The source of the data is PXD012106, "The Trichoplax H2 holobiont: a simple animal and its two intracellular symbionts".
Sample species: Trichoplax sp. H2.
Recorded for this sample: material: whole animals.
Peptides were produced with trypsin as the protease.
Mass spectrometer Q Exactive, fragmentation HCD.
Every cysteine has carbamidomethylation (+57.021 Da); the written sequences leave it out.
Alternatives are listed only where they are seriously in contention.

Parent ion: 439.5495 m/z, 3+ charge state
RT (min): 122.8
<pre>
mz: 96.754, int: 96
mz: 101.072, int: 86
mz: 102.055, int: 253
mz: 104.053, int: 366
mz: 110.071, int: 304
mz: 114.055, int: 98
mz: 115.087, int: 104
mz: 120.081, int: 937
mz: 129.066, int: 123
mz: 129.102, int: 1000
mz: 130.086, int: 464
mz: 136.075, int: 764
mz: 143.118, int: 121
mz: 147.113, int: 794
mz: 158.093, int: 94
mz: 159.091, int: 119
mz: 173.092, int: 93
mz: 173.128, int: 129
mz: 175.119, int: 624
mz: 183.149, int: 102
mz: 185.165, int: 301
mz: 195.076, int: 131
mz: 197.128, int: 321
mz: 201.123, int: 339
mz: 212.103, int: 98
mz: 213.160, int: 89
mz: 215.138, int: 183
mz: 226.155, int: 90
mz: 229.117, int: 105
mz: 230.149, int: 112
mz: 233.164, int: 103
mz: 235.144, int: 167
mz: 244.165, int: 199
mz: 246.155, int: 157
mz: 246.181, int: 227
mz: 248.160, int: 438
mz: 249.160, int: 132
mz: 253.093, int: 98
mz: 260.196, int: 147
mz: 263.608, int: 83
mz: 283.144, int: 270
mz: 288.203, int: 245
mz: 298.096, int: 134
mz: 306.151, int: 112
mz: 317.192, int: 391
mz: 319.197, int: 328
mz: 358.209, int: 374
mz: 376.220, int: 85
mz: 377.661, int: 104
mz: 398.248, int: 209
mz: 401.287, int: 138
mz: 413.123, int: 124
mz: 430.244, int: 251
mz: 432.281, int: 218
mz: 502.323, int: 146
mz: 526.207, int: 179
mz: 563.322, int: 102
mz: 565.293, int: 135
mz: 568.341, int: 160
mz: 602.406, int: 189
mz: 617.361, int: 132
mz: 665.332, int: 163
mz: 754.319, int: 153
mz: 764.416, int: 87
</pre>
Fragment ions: 104.05 (M immonium) | 110.07 (H immonium) | 129.10 (y1-H2O) | 130.09 (y1-NH3) | 147.11 (y1) | 230.15 (y2-H2O) | 248.16 (y2) | 263.61 (b4²⁺) | 319.20 (y3) | 377.66 (b6²⁺) | 413.12 (internal-CHD) | 432.28 (y4) | 526.21 (b4) | 563.32 (y5) | 754.32 (b6)
Possible sequences:
  ICHDLDMLATK 0.99
Mods: only the fixed ones; Molecular formula: C55H93N15O18S2; Calculated monoisotopic mass: 1315.6264 Da; Error: +0.2 ppm; Share of listed intensity explained: 33%; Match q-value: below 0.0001; Neutral mass: 1315.627 Da